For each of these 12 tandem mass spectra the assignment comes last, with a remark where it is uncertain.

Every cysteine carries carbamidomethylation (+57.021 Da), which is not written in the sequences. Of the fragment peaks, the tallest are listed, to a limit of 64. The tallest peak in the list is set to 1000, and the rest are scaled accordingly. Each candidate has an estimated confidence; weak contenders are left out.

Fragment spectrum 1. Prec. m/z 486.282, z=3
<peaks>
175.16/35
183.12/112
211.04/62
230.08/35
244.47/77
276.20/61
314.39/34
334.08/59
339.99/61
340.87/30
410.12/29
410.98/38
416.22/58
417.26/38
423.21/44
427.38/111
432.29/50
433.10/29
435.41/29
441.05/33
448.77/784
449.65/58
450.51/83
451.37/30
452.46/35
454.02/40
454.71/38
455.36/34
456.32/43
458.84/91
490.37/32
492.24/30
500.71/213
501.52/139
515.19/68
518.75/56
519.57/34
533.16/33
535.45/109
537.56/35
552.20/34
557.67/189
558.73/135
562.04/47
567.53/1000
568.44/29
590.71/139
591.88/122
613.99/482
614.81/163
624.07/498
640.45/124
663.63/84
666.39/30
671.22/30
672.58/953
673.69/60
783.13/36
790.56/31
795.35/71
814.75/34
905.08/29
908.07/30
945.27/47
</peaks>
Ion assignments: {"y1": 175.16, "y3": 450.51, "y5": 666.39, "y6": 795.35, "y7 2+": 454.71, "y8 2+": 518.75, "y9 2+": 567.53, "y10 2+": 624.07, "y11 2+": 672.58, "y11 3+": 448.77, "b2": 211.04, "y11-H2O 2+": 663.63, "a2": 183.12, "y3 13C": 451.37}
Rank 1: LPIPKLEDTM[+15.9949]KR
Probability: 0.99
Bonds covered: 9 of 11; Organism: Mus musculus

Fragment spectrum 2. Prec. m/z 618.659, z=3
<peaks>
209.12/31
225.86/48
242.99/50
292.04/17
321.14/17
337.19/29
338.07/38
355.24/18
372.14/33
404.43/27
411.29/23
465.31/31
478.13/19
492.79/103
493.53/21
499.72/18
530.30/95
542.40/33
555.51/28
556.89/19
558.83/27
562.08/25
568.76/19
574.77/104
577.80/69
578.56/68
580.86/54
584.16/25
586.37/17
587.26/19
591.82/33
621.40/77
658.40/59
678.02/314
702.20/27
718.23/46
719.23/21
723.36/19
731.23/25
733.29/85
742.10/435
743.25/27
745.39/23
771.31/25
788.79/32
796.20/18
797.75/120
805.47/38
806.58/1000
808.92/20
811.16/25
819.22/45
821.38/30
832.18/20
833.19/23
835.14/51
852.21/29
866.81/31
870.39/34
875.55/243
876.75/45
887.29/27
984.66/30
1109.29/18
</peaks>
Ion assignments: {"y5": 530.30, "y6": 658.40, "y7": 821.38, "y7 2+": 411.29, "y8": 984.66, "y8 2+": 492.79, "y9 2+": 542.40, "y10 2+": 577.80, "y11 2+": 621.40, "y12 2+": 678.02, "y13 2+": 742.10, "y14 2+": 806.58, "b3": 372.14, "b7": 771.31, "b8": 870.39, "y15-H2O 3+": 574.77, "y13-NH3 2+ or y13-H2O 2+": 733.29, "y14-H2O 2+ or y14-NH3 2+": 797.75}
Rank 1: NQEQLSAVYYKGQLGR
Probability: 0.99
Bonds covered: 10 of 15; Organism: Mus musculus

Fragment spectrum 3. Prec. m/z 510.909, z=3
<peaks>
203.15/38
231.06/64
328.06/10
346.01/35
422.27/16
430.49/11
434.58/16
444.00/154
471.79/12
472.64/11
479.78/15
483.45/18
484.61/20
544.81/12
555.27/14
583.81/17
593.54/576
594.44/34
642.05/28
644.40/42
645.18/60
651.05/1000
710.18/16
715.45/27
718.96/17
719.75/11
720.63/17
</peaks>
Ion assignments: {"y7 2+": 444.00, "y10 2+": 593.54, "y11 2+": 651.05, "y12 2+": 715.45, "b2": 231.06, "b3": 346.01, "b6": 645.18, "a2": 203.15}
Rank 1: TEDPSDPERTVER
Probability: 0.90
Bonds covered: 4 of 12; Organism: Mus musculus

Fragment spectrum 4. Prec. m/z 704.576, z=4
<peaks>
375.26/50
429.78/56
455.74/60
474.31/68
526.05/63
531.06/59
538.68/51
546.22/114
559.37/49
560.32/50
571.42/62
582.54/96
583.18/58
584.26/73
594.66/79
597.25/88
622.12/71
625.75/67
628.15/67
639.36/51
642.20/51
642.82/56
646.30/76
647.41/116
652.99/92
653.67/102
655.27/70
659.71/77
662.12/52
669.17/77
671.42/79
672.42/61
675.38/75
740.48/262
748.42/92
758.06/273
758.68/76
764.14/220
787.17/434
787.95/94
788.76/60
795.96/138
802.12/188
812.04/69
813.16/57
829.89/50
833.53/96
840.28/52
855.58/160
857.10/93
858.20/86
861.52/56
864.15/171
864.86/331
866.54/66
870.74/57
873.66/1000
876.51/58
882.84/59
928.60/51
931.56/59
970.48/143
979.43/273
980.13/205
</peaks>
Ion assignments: {"y6": 748.42, "y11 2+": 652.99, "y15 2+": 873.66, "y15 3+": 582.54, "y17 2+": 979.43, "y19 3+": 740.48, "y20 3+": 764.14, "b6": 597.25, "y17-H2O 2+": 970.48, "y15-NH3 2+ or y15-H2O 2+": 864.86}
Rank 1: VAELLANM[+15.9949]PDPTQDEVRGDEEEGER
Probability: 0.90
Bonds covered: 6 of 24; Organism: Mus musculus

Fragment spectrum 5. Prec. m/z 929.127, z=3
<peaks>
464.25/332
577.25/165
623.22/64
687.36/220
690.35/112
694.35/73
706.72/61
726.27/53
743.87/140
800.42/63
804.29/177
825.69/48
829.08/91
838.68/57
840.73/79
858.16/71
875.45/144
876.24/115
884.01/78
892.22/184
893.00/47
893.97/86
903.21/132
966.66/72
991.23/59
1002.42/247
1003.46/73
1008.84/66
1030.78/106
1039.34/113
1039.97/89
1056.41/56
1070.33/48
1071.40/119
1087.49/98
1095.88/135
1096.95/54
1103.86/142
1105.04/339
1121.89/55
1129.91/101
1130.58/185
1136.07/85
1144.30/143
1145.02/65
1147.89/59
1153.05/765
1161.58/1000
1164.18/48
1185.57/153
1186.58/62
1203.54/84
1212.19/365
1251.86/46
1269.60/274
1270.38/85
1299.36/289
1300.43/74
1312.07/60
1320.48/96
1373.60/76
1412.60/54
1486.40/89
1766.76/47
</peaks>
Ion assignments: {"y4": 464.25, "y5": 577.25, "y6": 690.35, "y9": 1071.40, "y10": 1185.57, "y11": 1299.36, "y12": 1412.60, "y12 2+": 706.72, "y15 2+": 892.22, "y19 2+": 1121.89, "b6": 804.29, "b7": 903.21, "b8": 1002.42, "b9": 1130.58, "b11": 1373.60, "b11 2+": 687.36, "b12 2+": 743.87, "b14 2+": 858.16, "b18 2+": 1105.04, "b19 2+": 1161.58, "b20 2+": 1212.19, "b21 2+": 1269.60, "b22 2+": 1320.48, "y15-NH3": 1766.76, "b17-H2O 2+": 1039.34, "b18-H2O 2+": 1095.88, "a7": 875.45, "b19-NH3 2+ or b19-H2O 2+": 1153.05, "b20-NH3 2+ or b20-H2O 2+": 1203.54, "b8 13C": 1003.46, "y10 13C": 1186.58, "y11 13C": 1300.43}
Rank 1: REEQNFVVQNEINNM[+15.9949]SFLITDTK
Probability: 0.99
Bonds covered: 15 of 22; Organism: Mus musculus

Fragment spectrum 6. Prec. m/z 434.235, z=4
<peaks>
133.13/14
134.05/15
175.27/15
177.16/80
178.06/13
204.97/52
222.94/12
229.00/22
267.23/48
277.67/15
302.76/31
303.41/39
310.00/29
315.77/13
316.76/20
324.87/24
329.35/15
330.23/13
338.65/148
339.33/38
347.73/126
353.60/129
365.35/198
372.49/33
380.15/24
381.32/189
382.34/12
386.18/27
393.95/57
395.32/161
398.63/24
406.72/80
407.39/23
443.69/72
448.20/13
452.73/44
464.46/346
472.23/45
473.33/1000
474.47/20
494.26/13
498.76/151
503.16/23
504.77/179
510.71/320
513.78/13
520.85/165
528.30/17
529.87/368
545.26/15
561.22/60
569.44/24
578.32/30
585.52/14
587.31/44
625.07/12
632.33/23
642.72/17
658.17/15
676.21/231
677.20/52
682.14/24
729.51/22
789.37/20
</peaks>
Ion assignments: {"y5": 632.33, "y6": 729.51, "y6 2+": 365.35, "y8 2+": 473.33, "y9 2+": 529.87, "y9 3+": 353.60, "y10 2+": 587.31, "y13 3+": 510.71, "b2": 204.97, "b5": 561.22, "b6": 676.21, "b6 2+": 338.65, "b7": 789.37, "b7 2+": 395.32, "b8 2+": 452.73, "b9 2+": 503.16, "y8-H2O 2+": 464.46, "y13-H2O 3+": 504.77, "b14 3+ or y9-H2O 2+": 520.85, "b6 13C": 677.20}
Rank 1: GFKDLDLDTPSIEKR
Probability: 0.99
Bonds covered: 7 of 14; Organism: Mus musculus

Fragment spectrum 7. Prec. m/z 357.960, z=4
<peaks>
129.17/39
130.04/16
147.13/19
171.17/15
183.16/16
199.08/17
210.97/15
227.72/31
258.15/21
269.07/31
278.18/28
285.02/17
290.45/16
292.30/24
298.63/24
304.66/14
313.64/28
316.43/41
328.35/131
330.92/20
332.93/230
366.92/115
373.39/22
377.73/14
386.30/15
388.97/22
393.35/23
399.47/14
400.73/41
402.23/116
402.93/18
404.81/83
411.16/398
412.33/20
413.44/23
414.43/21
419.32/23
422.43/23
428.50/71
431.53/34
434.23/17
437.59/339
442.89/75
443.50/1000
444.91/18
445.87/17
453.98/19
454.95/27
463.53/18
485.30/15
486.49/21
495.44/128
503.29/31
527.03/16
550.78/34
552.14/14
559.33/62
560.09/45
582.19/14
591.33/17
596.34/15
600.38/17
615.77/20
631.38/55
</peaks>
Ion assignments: {"y4": 503.29, "y6": 631.38, "y7 2+": 366.92, "y8 2+": 402.23, "y9 2+": 437.59, "y10 2+": 495.44, "y11 2+": 559.33, "y12 3+": 411.16, "y13 3+": 443.50, "y2-H2O": 258.15}
Rank 1: TPIKDAATGAVKEK
Probability: 0.99
Bonds covered: 9 of 13; Organism: Mus musculus

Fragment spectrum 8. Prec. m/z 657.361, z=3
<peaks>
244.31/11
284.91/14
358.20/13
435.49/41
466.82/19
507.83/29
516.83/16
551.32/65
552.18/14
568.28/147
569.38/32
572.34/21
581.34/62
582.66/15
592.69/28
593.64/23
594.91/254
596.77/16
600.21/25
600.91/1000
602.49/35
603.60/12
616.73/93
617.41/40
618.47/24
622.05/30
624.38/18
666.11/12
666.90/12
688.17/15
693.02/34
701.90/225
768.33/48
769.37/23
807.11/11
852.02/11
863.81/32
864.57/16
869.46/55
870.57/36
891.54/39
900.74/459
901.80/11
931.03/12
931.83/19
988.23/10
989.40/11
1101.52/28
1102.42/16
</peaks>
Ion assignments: {"y5": 568.28, "b8 2+": 507.83, "b12 2+": 701.90, "b15 2+": 863.81, "y5-NH3": 551.32, "b12-H2O 2+": 693.02, "y5-NH3 13C": 552.18, "y5 13C": 569.38}
Rank 1: WLTEARKETVMGQPVPK
Probability: 0.70

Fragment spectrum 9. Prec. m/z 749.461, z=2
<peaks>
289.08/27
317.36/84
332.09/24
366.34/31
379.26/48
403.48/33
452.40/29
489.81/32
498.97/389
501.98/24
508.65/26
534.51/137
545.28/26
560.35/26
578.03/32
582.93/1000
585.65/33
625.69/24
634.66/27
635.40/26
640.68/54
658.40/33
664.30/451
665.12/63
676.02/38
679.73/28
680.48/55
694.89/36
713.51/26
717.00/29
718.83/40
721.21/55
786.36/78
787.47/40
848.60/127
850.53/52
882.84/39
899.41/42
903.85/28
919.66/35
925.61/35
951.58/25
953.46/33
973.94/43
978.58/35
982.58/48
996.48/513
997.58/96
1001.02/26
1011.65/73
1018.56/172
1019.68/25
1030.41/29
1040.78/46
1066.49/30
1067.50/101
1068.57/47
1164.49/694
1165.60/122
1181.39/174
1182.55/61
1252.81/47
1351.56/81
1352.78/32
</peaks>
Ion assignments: {"y3": 317.36, "y5": 545.28, "y6": 658.40, "y7": 786.36, "y8": 899.41, "y9": 996.48, "y9 2+": 498.97, "y10": 1067.50, "y10 2+": 534.51, "y11": 1164.49, "y11 2+": 582.93, "y12 2+": 664.30, "b5": 501.98, "b9": 953.46, "b10": 1066.49, "b11": 1181.39, "b13": 1351.56, "y9-H2O": 978.58, "y7 13C": 787.47, "y9 13C": 997.58, "y10 13C": 1068.57, "y11 13C": 1165.60, "b11 13C": 1182.55}
Rank 1: GLYPAPLKIIDAVK
Probability: 0.99
Bonds covered: 11 of 13; Organism: Mus musculus

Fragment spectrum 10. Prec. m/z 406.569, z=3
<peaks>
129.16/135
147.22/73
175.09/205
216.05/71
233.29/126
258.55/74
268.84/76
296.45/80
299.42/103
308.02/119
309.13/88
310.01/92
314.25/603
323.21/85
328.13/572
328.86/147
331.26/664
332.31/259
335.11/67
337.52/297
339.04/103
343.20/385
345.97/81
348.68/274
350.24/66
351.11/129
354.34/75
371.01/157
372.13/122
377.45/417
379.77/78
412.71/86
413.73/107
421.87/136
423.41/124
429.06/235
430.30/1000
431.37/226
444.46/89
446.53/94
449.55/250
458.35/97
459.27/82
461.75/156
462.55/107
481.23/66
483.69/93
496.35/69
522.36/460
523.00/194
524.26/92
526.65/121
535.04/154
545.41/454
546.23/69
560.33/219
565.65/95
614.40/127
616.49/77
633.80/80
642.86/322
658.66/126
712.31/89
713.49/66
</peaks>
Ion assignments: {"y3": 331.26, "y4": 430.30, "y5": 545.41, "y8 2+": 458.35, "b5": 560.33, "b8 2+": 444.46, "y3-NH3": 314.25, "a2": 147.22, "y1 or b2": 175.09, "y9 2+ or b10 2+": 522.36, "y4 13C": 431.37, "y5 13C": 546.23}
Rank 1: SSKEKLDVGVR
Probability: 0.99
Bonds covered: 5 of 10; Organism: Mus musculus

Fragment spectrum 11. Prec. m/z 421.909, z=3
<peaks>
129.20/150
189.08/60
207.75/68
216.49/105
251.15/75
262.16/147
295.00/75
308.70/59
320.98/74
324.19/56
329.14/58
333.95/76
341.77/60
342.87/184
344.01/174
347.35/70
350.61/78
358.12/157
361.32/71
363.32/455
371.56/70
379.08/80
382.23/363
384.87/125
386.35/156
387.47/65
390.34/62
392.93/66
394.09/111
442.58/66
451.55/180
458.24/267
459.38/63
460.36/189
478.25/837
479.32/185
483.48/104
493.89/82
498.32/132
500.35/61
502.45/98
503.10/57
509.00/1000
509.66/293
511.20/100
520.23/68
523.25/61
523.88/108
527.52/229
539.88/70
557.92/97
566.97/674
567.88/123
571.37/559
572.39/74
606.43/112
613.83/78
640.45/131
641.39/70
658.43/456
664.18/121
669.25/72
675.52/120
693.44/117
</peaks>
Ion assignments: {"y2": 262.16, "y3": 363.32, "y4": 478.25, "y5": 606.43, "y6": 693.44, "y6 2+": 347.35, "b4": 458.24, "b5": 571.37, "b6": 658.43, "b7 2+": 394.09, "b8 2+": 451.55, "b7-H2O 2+": 384.87, "b4 13C": 459.38, "y4 13C": 479.32, "b5 13C": 572.39}
Rank 1: SRLTISKDTSR
Probability: 0.99
Bonds covered: 6 of 10; Organism: Mus musculus

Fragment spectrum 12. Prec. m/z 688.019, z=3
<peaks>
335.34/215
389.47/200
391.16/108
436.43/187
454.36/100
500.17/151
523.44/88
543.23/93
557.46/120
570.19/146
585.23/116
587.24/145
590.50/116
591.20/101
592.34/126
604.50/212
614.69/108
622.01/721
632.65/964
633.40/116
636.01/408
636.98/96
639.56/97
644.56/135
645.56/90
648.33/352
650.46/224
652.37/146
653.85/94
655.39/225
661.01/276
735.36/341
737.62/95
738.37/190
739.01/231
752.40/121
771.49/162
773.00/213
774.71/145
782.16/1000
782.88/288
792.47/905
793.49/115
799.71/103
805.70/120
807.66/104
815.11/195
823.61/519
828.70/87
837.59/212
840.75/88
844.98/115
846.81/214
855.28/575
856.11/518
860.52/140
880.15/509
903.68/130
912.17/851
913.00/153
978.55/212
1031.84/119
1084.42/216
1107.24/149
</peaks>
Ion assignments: {"y3": 389.47, "y5": 591.20, "y6": 648.33, "y7": 735.36, "y8": 792.47, "y9": 978.55, "y11 2+": 632.65, "y13 2+": 738.37, "y14 2+": 782.16, "y15 2+": 855.28, "y16 2+": 912.17, "b4": 500.17, "b5": 587.24, "b9 2+": 543.23, "b10 2+": 636.01, "b15 2+": 837.59, "y8 13C": 793.49}
Rank 1: [-17.0265]-QKIM[+15.9949]SVIREWGSGSDTLR
Probability: 0.99
Bonds covered: 11 of 17; Organism: Mus musculus

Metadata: The sample originates from Mus musculus. Sample details: material: heart ventricle lysate. The proteins underwent trypsin digestion. MS/MS on LTQ Orbitrap Discovery, fragmentation by CID. Low-resolution MS/MS; allow 0.5 m/z on fragment masses.